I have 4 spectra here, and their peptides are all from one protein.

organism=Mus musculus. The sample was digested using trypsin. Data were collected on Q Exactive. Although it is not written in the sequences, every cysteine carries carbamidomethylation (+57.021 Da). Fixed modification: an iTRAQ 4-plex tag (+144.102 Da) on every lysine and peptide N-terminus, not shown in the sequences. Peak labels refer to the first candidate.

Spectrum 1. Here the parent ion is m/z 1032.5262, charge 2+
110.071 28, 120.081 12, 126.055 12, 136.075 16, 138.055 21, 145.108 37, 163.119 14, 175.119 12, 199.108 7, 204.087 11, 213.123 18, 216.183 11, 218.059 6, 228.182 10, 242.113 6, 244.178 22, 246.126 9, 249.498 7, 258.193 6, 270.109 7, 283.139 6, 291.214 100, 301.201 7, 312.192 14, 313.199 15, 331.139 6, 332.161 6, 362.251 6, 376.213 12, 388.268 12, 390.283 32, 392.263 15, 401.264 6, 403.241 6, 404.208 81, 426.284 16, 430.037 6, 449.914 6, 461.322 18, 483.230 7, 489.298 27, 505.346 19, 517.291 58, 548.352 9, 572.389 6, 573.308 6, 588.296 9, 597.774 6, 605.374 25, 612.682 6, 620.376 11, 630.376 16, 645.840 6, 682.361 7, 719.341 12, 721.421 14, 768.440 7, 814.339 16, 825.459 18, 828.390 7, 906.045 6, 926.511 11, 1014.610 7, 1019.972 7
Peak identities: 291.214 [y1 +K] | 390.283 [y2 +V] | 461.322 [y3 +A] | 548.352 [y4 +S] | 605.374 [y5 +G] | 768.440 [y6 +Y] | 825.459 [y7 +G] | 926.511 [y8 +T] | 244.178 [b1 +V] | 404.208 [b2 +C] | 517.291 [b3 +L] | 630.376 [b4 +I] | 216.183 [a1] | 376.213 [a2] | 489.298 [a3] | 218.059 [int GC] | 120.081 [immonium F] | 136.075 [immonium Y] | 145.108 [whole tag]
Candidate sequences: {"VCLIGCGFSTGYGSAVK": "very high"}

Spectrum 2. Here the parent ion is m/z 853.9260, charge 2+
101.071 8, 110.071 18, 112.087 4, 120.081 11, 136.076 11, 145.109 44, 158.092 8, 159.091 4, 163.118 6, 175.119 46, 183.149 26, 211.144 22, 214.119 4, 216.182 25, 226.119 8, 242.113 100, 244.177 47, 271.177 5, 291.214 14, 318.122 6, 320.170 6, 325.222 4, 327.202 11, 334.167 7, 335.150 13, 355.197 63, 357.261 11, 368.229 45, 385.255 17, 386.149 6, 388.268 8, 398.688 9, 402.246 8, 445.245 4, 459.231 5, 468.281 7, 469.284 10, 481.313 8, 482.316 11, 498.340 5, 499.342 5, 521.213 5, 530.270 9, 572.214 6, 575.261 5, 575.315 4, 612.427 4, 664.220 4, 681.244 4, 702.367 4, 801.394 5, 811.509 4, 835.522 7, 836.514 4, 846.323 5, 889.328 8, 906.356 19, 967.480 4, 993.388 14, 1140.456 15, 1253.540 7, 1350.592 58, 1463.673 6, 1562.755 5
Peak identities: 175.119 [y1 +R] | 335.150 [y2 +C] | 521.213 [y4 +GE] | 681.244 [y5 +C] | 906.356 [y7 +PQ] | 993.388 [y8 +S] | 1140.456 [y9 +F] | 1253.540 [y10 +L] | 1350.592 [y11 +P] | 1463.673 [y12 +I] | 244.177 [b1 +V] | 357.261 [b2 +I] | 158.092 [y1-NH3] | 318.122 [y2-NH3] | 664.220 [y5-NH3] | 889.328 [y7-NH3] | 216.182 [a1] | 386.149 [int PQC] | 445.245 [int PLFS] | 572.214 [int PQCGE] | 101.071 [immonium Q] | 112.087 [immonium R-NH3] | 120.081 [immonium F] | 145.109 [whole tag]
Candidate sequences: {"VIPLFSPQCGECR": "very high"}

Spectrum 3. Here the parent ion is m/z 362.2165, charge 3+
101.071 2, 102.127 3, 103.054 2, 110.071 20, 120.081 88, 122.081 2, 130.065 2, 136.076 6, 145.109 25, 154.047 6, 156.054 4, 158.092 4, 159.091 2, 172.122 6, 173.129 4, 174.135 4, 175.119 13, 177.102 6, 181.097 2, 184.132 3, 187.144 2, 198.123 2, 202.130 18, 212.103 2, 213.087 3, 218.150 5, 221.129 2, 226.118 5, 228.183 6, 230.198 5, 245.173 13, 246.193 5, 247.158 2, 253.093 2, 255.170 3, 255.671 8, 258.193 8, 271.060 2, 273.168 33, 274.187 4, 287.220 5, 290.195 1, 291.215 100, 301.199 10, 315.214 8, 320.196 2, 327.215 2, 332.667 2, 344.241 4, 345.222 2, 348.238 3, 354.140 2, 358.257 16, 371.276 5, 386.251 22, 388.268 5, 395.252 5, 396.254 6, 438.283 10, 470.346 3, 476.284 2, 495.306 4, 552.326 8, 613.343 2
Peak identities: 291.215 [y1 +K] | 438.283 [y2 +F] | 495.306 [y3 +G] | 552.326 [y4 +G] | 202.130 [b1 +G] | 273.168 [b2 +A] | 386.251 [b3 +I] | 274.187 [y1-NH3] | 174.135 [a1] | 245.173 [a2] | 358.257 [a3] | 120.081 [immonium F] | 145.109 [whole tag]
Candidate sequences: {"GAIFGGFK": "very high"}

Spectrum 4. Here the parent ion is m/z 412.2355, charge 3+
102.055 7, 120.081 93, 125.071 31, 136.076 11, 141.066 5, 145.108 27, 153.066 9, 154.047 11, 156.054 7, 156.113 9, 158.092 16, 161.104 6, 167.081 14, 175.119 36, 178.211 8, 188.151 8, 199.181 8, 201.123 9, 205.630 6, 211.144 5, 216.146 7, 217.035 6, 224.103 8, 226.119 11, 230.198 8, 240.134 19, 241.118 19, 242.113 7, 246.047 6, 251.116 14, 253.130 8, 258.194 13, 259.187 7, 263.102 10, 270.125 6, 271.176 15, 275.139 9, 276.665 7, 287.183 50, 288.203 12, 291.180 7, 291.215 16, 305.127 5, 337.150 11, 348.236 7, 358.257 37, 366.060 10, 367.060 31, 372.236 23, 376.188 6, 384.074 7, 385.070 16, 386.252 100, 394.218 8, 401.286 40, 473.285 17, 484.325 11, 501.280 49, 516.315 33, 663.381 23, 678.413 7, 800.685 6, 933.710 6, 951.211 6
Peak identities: 175.119 [y1 +R] | 288.203 [y2 +L] | 401.286 [y3 +L] | 516.315 [y4 +D] | 663.381 [y5 +F] | 258.194 [b1 +I] | 372.236 [b2 +N] | 501.280 [b3 +E] | 158.092 [y1-NH3] | 271.176 [y2-NH3] | 230.198 [a1] | 473.285 [a3] | 376.188 [int FDL] | 102.055 [immonium E] | 120.081 [immonium F] | 145.108 [whole tag]
Candidate sequences: {"INEAFDLLR": "very high"}

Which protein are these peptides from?
Alcohol dehydrogenase 1 (Adh1, P00329).

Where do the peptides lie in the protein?
VIPLFSPQCGECR (90-102), VCLIGCGFSTGYGSAVK (170-186), GAIFGGFK (317-324), INEAFDLLR (356-364).

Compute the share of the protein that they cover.
Residues covered: 47; residues in the protein: 375; coverage: 13%.